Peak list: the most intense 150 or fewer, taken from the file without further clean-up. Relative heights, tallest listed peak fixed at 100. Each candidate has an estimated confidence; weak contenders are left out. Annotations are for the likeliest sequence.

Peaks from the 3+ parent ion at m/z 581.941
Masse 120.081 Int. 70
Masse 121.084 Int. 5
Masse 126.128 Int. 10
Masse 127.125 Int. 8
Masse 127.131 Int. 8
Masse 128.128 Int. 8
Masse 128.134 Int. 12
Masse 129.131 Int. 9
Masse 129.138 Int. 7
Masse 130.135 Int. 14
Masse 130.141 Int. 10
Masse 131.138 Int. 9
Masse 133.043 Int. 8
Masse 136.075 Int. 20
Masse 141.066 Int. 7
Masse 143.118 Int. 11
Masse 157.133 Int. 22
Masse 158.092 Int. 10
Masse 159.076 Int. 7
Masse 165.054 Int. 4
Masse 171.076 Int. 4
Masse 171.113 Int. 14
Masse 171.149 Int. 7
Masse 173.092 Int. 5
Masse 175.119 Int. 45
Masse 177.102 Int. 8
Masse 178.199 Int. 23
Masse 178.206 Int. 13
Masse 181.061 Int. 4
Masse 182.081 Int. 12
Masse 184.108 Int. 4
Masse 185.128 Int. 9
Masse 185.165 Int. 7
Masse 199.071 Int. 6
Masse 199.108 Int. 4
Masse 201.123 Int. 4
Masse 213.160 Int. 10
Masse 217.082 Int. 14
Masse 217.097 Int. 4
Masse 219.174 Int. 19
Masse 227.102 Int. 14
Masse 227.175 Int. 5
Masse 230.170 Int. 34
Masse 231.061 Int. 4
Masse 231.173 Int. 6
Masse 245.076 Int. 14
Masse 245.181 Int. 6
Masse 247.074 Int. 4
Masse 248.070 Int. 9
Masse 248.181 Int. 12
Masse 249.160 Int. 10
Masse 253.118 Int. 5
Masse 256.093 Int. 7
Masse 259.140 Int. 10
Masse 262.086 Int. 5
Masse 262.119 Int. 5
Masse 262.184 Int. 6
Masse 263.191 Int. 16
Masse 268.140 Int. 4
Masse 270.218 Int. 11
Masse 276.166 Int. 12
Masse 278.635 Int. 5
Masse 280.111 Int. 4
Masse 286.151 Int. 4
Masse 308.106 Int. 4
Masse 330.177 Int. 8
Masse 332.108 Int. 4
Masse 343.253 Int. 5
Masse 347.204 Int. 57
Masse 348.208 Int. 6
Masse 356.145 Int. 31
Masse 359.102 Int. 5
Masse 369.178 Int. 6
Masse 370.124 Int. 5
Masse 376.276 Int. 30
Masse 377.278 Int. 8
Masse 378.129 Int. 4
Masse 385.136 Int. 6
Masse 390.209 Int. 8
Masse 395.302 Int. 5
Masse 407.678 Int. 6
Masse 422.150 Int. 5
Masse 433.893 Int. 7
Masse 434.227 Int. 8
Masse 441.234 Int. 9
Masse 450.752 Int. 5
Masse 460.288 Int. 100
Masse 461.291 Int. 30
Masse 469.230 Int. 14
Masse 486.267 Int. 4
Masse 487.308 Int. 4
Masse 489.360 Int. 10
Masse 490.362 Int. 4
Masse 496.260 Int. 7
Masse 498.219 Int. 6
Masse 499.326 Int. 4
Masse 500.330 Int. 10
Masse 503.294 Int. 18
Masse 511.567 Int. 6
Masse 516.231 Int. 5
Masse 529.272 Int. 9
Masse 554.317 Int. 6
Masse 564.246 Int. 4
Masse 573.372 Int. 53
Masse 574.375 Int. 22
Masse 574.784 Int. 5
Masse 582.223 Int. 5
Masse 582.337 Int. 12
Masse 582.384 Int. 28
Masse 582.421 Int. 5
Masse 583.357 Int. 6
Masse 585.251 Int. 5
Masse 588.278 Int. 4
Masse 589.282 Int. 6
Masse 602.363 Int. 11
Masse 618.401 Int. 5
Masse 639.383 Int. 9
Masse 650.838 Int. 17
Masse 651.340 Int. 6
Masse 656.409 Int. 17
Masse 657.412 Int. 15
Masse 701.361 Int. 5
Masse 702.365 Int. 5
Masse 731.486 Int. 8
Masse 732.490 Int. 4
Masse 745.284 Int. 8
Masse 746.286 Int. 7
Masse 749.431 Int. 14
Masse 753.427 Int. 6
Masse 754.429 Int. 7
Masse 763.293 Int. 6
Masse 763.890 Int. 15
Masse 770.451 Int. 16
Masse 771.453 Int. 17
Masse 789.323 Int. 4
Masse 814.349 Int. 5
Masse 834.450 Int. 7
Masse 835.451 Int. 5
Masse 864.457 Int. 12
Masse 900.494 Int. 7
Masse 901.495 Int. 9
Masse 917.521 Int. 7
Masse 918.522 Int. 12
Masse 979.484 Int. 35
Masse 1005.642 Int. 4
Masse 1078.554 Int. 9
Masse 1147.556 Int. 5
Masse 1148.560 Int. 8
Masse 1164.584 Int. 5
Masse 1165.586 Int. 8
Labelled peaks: 460.288 (y(4)); 120.081 (Imm-F); 347.204 (y(3)); 573.372 (y(5)); 175.119 (y(1)); 461.291 (y(4) iso1); 574.375 (y(5) iso1); 656.409 (y(6)-64); 770.451 (y(7)-64); 130.135 (tag reporter); 171.113 (b(2)); 128.134 (tag reporter); 276.166 (y(2)); 143.118 (a(2)); 130.141 (tag reporter); 158.092 (y(1)-17); 259.140 (y(2)-17); 126.128 (tag reporter); 131.138 (tag reporter); 129.131 (tag reporter); 128.128 (tag reporter); 127.131 (tag reporter); 330.177 (y(3)-17); 745.284 (b(7)-18); 133.043 (Imm-C(cam)); 127.125 (tag reporter); 746.286 (b(7)-18 iso1); 834.450 (y(7)); 917.521 (y(8)-64); 129.138 (tag reporter); 348.208 (y(3) iso1); 498.219 (b(5)-18); 369.178 (b(4)-18); 763.293 (b(7)); 422.150 (internal C[Carbamidomethyl]FN); 121.084 (Imm-F iso1); 1164.584 (y(10)-64); 585.251 (b(6)-18); 835.451 (y(7) iso1); 516.231 (b(5)); 332.108 (internal DES)
Matches:
1) LGTDESC[Carbamidomethyl]FNM[Oxidation]ILATR - 0.99
Mods: carbamidomethylation on C7 and oxidation on M10
Bonds covered: 9 of 14
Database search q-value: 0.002
Precursor neutral mass: 1742.801 Da
Residues the ladder does not order: L1-G2, T3-E5, S6-C7, N9-M10

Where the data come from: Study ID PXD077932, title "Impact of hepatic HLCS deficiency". Sample source (organism): Mus musculus. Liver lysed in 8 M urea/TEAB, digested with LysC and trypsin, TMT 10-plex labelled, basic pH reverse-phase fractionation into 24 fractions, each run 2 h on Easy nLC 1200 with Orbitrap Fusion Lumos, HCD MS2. The sample: run type: fraction series; material: liver; genotype: Hlcs floxed; time: 24 h fasted; tmt mix: eGFP-injected control and iCre-injected Hlcs liver knockout; fraction: 23. The peptides result from digestion with trypsin. Spectra from Orbitrap Fusion Lumos, fragmentation method HCD.